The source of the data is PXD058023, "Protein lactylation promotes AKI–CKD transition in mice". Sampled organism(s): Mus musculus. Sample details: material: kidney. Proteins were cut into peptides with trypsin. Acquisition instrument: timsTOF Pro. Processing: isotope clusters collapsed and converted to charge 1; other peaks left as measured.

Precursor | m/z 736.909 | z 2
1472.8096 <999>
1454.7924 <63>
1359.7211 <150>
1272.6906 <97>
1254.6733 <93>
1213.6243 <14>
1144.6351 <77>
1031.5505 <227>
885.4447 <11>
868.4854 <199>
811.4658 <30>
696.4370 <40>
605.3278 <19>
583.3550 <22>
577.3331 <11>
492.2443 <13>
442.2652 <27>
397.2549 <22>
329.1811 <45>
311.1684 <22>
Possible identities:
1) ISQLYGDLK[+58.0055]HLK (confidence 75%)
Neutral mass: 1471.803 Da
What each peak is:
1472.8096 <999> precursor
1454.7924 <63> n/a
1359.7211 <150> y11
1272.6906 <97> y10
1254.6733 <93> y10-H2O
1213.6243 <14> b10
1144.6351 <77> y9
1031.5505 <227> y8
885.4447 <11> n/a
868.4854 <199> y7
811.4658 <30> y6
696.4370 <40> y5
605.3278 <19> b5
583.3550 <22> y4
577.3331 <11> a5
492.2443 <13> internal SQLY
442.2652 <27> b4
397.2549 <22> y3
329.1811 <45> b3
311.1684 <22> b3-H2O